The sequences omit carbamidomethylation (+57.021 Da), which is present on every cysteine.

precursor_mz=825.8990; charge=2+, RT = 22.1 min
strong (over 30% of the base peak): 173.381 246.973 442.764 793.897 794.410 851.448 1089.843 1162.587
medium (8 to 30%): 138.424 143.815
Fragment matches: {"parent-CH4SO^2+": 793.897, "y9": 851.448, "y12": 1162.587}
First choice: GVAM(+15.99)NPVDHPLGGGEGK [0.60]; else another sequence or form [0.40]
Observed mass: 1649.783 Da

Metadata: Taxonomy: Ferrimicrobium acidiphilum DSM 19497. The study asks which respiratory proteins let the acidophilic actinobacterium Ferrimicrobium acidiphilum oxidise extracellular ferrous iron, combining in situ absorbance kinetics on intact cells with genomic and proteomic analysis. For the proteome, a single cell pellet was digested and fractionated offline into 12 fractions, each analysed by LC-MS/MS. The sample: strain: DSM 19497; material: cells. Cleaved with trypsin. These are HCD spectra acquired on Orbitrap Fusion.